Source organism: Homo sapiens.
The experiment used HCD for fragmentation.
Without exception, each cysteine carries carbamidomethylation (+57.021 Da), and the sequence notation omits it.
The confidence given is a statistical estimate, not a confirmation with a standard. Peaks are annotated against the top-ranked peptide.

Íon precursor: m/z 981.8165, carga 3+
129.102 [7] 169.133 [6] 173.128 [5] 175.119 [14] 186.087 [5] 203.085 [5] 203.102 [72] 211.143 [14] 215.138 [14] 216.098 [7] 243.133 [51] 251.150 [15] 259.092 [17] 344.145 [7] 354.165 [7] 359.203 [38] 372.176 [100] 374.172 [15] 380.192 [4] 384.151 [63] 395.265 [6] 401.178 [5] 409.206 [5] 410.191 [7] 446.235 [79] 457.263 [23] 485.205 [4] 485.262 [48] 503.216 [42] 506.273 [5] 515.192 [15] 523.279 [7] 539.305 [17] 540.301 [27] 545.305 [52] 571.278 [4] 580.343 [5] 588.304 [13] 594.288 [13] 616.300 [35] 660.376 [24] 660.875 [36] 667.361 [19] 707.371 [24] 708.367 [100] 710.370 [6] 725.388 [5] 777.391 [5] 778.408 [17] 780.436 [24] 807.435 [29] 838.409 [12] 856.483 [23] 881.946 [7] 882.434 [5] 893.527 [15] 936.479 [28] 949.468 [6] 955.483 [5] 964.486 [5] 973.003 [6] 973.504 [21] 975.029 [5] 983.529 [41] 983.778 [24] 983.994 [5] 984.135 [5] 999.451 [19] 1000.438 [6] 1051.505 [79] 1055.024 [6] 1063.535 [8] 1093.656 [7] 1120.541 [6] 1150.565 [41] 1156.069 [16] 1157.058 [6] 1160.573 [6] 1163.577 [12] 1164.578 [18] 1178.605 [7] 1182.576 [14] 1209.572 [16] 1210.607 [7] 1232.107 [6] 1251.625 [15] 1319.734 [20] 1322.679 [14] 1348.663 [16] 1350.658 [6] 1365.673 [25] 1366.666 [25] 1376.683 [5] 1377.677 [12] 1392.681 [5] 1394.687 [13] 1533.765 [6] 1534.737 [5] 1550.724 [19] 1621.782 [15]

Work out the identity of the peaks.
186.087 int. GQ
203.102 y2
211.143 int. PL
215.138 a2
216.098 int. NT
243.133 b2
259.092 int. EE
344.145 int. VDE
354.165 b3-H2O
359.203 y3
372.176 b3
374.172 int. EIM
384.151 int. PNGD
395.265 int. PLLA
401.178 int. GQNT
446.235 y4
457.263 a4
485.262 b4
503.216 int. EEIM
506.273 int. YVSR
545.305 y5
580.343 int. PLLAGQ
588.304 a5
594.288 int. PNGDPL
616.300 b5
708.367 y6
807.435 y7
936.479 y8
964.486 y18-NH3++
973.003 y18++
999.451 b9
1051.505 y9
1150.565 y10
1156.069 y22-NH3++
1164.578 y22++
1209.572 b11
1251.625 y11
1322.679 b12
1365.673 y12
1366.666 y12 isotope
1376.683 b13-NH3
1550.724 y14
1621.782 y15

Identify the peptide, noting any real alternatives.
IEEIMPNGDPLLAGQNTVDEVYVSRPS, probability 0.99